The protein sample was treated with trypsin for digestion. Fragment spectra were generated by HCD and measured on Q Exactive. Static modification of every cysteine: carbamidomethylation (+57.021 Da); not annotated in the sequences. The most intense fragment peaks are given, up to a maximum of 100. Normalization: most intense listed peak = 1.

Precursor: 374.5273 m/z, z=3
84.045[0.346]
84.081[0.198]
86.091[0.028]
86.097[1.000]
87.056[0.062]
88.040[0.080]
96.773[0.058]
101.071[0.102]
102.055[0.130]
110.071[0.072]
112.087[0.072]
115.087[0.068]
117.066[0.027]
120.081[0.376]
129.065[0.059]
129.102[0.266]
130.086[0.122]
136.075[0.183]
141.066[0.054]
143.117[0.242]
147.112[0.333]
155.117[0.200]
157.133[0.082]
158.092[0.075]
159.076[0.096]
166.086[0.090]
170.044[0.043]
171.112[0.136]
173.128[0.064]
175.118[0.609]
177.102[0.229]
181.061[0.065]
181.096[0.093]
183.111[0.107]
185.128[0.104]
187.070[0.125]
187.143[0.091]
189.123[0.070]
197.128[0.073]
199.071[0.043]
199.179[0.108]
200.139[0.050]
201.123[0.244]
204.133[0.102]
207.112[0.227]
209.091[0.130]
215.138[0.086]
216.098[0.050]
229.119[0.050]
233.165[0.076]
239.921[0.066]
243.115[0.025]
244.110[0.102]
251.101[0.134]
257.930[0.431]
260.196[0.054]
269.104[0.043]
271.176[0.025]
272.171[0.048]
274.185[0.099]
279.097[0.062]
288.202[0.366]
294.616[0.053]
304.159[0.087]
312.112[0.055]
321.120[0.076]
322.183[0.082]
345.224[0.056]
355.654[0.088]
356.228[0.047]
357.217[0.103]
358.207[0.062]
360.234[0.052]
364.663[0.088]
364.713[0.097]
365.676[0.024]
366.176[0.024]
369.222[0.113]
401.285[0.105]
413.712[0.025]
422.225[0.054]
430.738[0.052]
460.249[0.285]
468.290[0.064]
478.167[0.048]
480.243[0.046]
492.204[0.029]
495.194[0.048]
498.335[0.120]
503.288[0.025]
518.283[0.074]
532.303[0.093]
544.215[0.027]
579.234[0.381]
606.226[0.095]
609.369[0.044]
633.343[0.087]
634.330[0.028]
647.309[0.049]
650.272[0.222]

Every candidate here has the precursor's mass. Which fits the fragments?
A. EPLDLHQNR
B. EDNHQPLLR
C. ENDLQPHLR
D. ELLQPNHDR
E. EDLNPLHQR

B, which is EDNHQPLLR. A count of matched b and y ions gives 1 for A, 4 for B, 2 for C, 1 for D and 1 for E.

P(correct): 95%
Peak annotations:
ion	m/z
imm(L/I)	86.097
y1	175.118
y2	288.202
imm(E-H2O)	84.045
a1	102.055
y4	498.335
y3	401.285
imm(Q)	101.071
b5-H2O	606.226
imm(D)	88.040
y1-NH3	158.092
imm(R-NH3)	112.087
imm(H)	110.071
imm(N)	87.056
y7-NH3++	430.738
b4-H2O	478.167
internal DNHQ	495.194
y5-NH3	609.369
y2-NH3	271.176